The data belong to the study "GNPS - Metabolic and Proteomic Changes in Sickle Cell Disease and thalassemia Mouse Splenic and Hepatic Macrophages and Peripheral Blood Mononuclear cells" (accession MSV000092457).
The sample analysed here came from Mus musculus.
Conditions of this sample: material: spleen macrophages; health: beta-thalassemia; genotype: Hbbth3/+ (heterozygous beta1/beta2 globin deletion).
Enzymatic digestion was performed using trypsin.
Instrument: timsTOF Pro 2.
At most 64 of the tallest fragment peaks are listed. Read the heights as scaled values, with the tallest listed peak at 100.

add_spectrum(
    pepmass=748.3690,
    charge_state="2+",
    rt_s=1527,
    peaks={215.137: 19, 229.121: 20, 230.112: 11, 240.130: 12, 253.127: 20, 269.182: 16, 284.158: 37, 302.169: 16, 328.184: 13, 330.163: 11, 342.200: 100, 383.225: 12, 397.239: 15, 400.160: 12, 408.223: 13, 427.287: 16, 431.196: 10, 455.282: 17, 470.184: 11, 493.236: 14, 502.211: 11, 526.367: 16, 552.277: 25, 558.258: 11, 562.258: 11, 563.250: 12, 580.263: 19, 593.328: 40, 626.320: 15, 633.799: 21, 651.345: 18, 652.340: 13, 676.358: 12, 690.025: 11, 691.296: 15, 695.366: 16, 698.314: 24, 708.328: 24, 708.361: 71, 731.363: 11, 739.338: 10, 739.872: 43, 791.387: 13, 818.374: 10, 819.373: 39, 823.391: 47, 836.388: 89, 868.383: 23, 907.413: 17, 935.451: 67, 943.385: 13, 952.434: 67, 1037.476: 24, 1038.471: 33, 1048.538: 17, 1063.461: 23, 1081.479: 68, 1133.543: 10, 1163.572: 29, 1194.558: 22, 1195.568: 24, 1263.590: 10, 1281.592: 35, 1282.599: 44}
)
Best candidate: TLSLEEN[+0.9840]GVGSNFK
ID confidence: 99%
Bond coverage: 9 of 13
Peak identities:
y3: 408.223
y5: 552.277
y6: 651.345
y7: 708.361
y8: 823.391
y9: 952.434
y10: 1081.479
y11: 1194.558
y12: 1281.592
b2: 215.137
b3: 302.169
y10-H2O: 1063.461
y12-H2O: 1263.590
b3-H2O: 284.158
b4-H2O: 397.239
SLE internal: 330.163
y11 isotope: 1195.568
y12 isotope: 1282.599